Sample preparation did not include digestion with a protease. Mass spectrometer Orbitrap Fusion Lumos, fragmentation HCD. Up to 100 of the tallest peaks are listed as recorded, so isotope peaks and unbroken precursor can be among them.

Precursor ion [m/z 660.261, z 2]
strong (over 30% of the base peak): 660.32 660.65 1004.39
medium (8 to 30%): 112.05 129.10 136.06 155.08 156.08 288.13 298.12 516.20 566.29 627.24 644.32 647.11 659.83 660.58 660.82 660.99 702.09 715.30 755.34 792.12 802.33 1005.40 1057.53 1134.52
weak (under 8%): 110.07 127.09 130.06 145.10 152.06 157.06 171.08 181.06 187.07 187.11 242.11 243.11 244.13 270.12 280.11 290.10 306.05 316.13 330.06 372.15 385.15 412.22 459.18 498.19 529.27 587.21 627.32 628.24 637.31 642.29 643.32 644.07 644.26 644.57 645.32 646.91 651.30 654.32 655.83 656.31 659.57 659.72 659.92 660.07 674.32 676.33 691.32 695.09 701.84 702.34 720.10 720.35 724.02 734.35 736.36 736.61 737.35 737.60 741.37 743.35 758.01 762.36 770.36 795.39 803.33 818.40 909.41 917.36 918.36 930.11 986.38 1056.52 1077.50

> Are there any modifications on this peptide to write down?
No, nothing to report.

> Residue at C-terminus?
Histidine, i.e. H.

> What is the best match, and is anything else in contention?
EWSDSAQGSESH
Posterior probability: 0.99

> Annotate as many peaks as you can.
  156.08 y1
  243.11 y2
  372.15 y3
  459.18 y4
  516.20 y5
  644.26 y6
  715.30 y7
  802.33 y8
  917.36 y9
  1004.39 y10
  316.13 b2
  498.19 y5-H2O
  627.24 y6-NH3
  986.38 y10-H2O
  298.12 b2-H2O
  385.15 b3-H2O
  587.21 b5-H2O
  288.13 a2
  290.10 internal SDS
  110.07 imm H
  628.24 y6-NH3 13C
  803.33 y8 13C
  918.36 y9 13C
  1005.40 y10 13C